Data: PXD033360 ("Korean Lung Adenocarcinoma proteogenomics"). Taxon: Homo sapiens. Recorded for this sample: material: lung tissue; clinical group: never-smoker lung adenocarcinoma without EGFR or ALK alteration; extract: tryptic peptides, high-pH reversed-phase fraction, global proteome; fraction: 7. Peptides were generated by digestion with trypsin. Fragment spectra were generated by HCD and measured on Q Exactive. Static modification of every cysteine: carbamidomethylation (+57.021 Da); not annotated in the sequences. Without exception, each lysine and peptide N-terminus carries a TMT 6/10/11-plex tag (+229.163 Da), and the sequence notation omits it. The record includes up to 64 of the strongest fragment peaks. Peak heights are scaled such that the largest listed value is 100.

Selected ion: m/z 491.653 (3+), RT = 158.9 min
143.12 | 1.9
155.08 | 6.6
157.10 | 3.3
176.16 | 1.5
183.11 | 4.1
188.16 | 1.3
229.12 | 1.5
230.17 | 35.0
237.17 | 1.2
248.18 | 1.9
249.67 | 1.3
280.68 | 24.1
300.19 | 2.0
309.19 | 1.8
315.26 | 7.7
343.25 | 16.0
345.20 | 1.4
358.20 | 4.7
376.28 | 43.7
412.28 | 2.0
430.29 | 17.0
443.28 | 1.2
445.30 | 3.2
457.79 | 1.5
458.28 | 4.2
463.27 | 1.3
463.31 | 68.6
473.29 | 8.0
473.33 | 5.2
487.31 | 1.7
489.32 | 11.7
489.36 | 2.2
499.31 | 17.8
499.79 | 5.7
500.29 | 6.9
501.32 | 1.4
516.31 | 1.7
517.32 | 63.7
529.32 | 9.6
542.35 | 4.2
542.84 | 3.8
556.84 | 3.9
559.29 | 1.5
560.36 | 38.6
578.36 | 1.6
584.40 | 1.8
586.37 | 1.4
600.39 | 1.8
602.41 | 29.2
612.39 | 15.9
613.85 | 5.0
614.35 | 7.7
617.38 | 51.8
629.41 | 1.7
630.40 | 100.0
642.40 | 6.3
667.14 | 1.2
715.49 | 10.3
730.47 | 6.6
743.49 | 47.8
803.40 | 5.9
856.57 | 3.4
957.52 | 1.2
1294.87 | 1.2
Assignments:
- 376.28: y1
- 463.31: y2
- 560.36: y3
- 280.68: y3 2+
- 617.38: y4
- 309.19: y4 2+
- 730.47: y5
- 343.25: b1
- 430.29: b2
- 517.32: b3
- 630.40: b4
- 743.49: b5
- 856.57: b6
- 445.30: y2-H2O
- 542.35: y3-H2O
- 300.19: y4-H2O 2+
- 412.28: b2-H2O
- 499.31: b3-H2O
- 612.39: b4-H2O
- 315.26: a1
- 489.32: a3
- 602.41: a4
- 715.49: a5
- 155.08: internal GP
- 230.17: cleaved tag
Best candidate: LSSLIIGPSK
Match confidence: 99%
Modified residues: only the fixed ones
Molecular formula: C62[13C]8H123N13[15N]2O18
Monoisotopic mass: 1471.9380 Da
Intensity explained: 84%
Bonds covered: 9 of 9
From protein: La-related protein 4B (LARP4B, Q92615)